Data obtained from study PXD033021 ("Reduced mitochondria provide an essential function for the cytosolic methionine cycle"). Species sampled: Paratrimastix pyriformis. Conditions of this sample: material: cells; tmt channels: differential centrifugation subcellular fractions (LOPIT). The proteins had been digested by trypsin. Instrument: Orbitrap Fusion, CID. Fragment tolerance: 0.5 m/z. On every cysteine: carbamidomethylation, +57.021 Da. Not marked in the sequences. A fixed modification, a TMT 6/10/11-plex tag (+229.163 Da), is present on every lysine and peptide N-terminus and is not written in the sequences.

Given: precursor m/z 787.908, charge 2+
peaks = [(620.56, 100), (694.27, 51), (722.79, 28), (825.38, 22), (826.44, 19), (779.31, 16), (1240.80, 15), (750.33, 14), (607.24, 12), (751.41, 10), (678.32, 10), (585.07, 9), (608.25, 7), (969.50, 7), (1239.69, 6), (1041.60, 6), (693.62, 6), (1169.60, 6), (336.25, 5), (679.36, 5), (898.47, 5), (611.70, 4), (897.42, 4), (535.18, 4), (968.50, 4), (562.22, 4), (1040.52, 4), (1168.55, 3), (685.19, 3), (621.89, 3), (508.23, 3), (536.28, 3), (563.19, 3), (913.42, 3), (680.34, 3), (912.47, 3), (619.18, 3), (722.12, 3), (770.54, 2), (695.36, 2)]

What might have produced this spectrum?
1. DYVAFSQQAFGL (99%)

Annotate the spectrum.
336.25 is y3 | 508.23 is b2 | 535.18 is y5 | 607.24 is b3 | 678.32 is b4 | 679.36 is b4 M+1 | 750.33 is y7 | 825.38 is b5 | 897.42 is y8 | 912.47 is b6 | 968.50 is y9 | 1040.52 is b7 | 1168.55 is b8 | 1239.69 is b9

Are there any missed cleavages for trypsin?
No.

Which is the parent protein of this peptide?
Hect e3 ubiquitin (PAPYR_1163, A0ABQ8UUA3), residues 160 to 171; number of other genes with the same peptide: 1.

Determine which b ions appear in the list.
b2, b3, b4, b5, b6, b7, b8 and b9.